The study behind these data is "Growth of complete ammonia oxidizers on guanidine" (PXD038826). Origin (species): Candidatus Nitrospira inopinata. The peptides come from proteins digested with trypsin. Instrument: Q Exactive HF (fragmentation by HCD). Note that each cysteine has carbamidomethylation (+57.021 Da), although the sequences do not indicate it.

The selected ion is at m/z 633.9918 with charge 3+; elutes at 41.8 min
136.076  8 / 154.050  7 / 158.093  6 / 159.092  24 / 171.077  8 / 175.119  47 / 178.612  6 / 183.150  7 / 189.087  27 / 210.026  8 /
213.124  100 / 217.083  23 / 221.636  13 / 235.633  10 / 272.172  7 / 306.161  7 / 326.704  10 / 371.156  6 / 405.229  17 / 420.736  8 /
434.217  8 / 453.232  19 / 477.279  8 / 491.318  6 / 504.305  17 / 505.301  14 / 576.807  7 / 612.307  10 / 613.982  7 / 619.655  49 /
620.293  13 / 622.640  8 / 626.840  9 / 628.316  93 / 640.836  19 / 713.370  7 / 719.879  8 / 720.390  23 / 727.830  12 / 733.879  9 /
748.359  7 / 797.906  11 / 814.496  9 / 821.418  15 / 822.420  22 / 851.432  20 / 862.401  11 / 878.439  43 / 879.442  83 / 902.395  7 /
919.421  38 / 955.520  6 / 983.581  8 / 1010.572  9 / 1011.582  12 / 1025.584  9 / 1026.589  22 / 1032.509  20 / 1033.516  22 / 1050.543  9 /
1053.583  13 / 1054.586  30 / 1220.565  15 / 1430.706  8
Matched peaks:
y1 +R 175.119
y2 +M 306.161
y3 +Q 434.217
y4 +W 620.293
y5 +Q 748.359
y6 +N 862.401
y7 +G 919.421
y8 +L 1032.509
y10 +GM 1220.565
y12 +PL 1430.706
b2 2+ +[Carbamyl]-RR 178.612
b3 2+ +N 235.633
b10 2+ 576.807
b11 2+ +Q 640.836
b12 2+ +W 733.879
b13 2+ +Q 797.906
y1-NH3 158.093
y7-NH3 902.395
b3-NH3 453.232
b6-NH3 720.390
b7-NH3 851.432
p-NH3 3+ 628.316
imm. W 159.092
y8 13C 1033.516
Interpretation: [Carbamyl]-RRNPLGMLGNQWQMR
Posterior probability: 80%
Competing matches: none in contention